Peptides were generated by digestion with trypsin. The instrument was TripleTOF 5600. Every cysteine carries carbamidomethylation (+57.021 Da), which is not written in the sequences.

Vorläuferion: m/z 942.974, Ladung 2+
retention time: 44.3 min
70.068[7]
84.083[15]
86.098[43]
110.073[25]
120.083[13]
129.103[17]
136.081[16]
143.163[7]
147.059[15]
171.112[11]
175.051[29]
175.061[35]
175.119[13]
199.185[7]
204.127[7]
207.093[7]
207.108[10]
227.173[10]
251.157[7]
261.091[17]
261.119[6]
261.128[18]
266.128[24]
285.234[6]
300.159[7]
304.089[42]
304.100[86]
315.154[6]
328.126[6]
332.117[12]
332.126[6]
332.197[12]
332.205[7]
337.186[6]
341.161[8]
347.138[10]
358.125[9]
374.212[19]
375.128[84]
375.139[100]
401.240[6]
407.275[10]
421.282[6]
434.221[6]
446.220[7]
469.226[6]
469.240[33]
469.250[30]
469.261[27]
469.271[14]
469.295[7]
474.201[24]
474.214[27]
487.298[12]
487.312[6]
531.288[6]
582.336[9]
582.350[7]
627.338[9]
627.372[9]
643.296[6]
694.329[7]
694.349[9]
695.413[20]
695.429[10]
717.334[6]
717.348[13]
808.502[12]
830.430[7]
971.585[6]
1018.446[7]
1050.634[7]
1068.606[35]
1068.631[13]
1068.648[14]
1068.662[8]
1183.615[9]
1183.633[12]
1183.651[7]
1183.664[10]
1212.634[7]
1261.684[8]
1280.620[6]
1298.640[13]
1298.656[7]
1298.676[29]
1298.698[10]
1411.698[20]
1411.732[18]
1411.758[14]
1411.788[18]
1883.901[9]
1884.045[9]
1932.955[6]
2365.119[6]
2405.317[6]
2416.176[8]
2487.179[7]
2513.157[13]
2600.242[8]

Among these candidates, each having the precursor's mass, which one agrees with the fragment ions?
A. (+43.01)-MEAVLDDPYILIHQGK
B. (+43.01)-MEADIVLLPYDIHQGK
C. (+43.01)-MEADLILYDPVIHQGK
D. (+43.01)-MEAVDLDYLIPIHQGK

(+43.01)-MEAVLDDPYILIHQGK, labeled A.

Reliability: 90%
What each peak is: 70.068 [imm. P], 86.098 [imm. L/I], 110.073 [imm. H], 129.103 [y1-H2O], 147.059 [a1], 175.051 [b1], 304.100 [b2], 332.197 [y3], 347.138 [a3], 375.128 [b3], 469.250 [y4], 474.201 [b4], 582.336 [y5], 695.413 [y6], 808.502 [y7], 971.585 [y8], 1068.631 [y9], 1183.651 [y10], 1298.676 [y11], 1411.758 [y12]